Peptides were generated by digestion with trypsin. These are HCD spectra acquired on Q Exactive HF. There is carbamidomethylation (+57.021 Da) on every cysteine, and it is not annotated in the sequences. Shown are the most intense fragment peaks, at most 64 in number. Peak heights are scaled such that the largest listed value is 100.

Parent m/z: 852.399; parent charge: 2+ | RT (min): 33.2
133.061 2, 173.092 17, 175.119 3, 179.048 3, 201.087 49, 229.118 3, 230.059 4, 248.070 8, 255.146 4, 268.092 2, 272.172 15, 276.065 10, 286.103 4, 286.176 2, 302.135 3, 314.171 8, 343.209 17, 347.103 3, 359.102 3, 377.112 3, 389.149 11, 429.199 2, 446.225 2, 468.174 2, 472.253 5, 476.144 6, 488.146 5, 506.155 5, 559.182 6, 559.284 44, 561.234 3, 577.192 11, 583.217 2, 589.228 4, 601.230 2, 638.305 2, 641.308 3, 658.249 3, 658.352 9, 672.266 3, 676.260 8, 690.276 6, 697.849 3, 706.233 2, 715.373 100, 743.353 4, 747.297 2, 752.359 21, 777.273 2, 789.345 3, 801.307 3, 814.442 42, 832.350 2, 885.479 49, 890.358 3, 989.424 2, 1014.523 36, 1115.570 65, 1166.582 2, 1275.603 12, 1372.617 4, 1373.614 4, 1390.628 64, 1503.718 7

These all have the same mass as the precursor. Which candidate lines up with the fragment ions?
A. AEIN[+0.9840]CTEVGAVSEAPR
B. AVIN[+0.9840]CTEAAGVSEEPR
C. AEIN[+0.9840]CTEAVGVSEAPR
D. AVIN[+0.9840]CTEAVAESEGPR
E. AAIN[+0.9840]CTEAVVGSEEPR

Select C (AEIN[+0.9840]CTEAVGVSEAPR). The matched b and y ions number 19 for A, 3 for B, 23 for C, 3 for D and 4 for E.

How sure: 99%
Explained peaks: y1 = 175.119 | y2 = 272.172 | y3 = 343.209 | y4 = 472.253 | y5 = 559.284 | y6 = 658.352 | y7 = 715.373 | y8 = 814.442 | y9 = 885.479 | y10 = 1014.523 | y11 = 1115.570 | y12 = 1275.603 | y12²⁺ = 638.305 | y13 = 1390.628 | y14 = 1503.718 | y14²⁺ = 752.359 | b2 = 201.087 | b3 = 314.171 | b4 = 429.199 | b5 = 589.228 | b6 = 690.276 | b8 = 890.358 | b9 = 989.424 | y2-NH3 = 255.146 | y13-H2O = 1372.617 | y14-H2O²⁺ = 743.353 | b6-H2O = 672.266 | b7-H2O = 801.307 | a2 = 173.092 | a3 = 286.176 | a5 = 561.234 | int IN[+0.9840] = 229.118 | int N[+0.9840]C-CO = 248.070 | int N[+0.9840]C = 276.065 | int TEA = 302.135 | int N[+0.9840]CT-H2O = 359.102 | int N[+0.9840]CT = 377.112 | int IN[+0.9840]C = 389.149 | int N[+0.9840]CTE = 506.155 | y13-H2O M+1 = 1373.614